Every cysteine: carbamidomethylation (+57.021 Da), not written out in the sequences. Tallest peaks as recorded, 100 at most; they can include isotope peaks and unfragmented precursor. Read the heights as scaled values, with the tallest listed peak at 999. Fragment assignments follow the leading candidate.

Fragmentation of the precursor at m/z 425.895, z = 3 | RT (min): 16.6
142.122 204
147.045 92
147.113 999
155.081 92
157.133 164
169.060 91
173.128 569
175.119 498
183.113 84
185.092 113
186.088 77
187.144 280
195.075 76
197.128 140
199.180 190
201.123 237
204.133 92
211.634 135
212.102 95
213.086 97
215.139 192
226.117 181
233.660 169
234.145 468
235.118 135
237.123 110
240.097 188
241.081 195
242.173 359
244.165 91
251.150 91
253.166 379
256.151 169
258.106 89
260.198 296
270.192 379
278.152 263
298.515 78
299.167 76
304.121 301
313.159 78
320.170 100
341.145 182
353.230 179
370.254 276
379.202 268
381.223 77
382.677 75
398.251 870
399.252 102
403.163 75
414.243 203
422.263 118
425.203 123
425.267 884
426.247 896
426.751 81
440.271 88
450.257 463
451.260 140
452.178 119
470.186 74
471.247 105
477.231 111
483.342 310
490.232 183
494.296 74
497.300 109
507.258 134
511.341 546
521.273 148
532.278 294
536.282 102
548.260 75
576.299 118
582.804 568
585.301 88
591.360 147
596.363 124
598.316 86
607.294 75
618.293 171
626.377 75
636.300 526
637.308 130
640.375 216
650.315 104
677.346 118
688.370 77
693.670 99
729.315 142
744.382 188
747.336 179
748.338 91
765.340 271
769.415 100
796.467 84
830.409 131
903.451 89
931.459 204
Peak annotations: y1 = 147.113 | y2 = 278.152 | y3 = 379.202 | y4 = 507.258 | y5 = 636.300 | y6 = 765.340 | b2 = 270.192 | b3 = 398.251 | b5 = 640.375 | b6 = 769.415 | y4-NH3 = 490.232 | y5-H2O = 618.293 | y6-H2O = 747.336 | b2-NH3 = 253.166 | b3-NH3 = 381.223 | a3 = 370.254 | b3 isotope = 399.252 | y5 isotope = 637.308 | y6-H2O isotope = 748.338
Peptide call: LRQIEEQTMK
Chance of being right: 99%
Modified residues: none
Theoretical neutral mass: 1274.6653 Da
Bonds covered: 8 of 9
Protein: Radixin (RDX, Q32LP2)
Residues: 351-360
Precursor neutral mass: 1274.663 Da
Residues whose order the peaks leave open: L1-R2

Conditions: The sample analysed here came from Bos taurus. The study asks how an enhanced plane of nutrition in early life affects the anterior pituitary proteome of heifer calves. Calves were fed a high or moderate plane of nutrition from 3 to 21 weeks of age. Anterior pituitary tissue was then harvested for label-free proteomics. For digestion, trypsin was used. Recorded with HCD fragmentation (instrument: Q Exactive HF).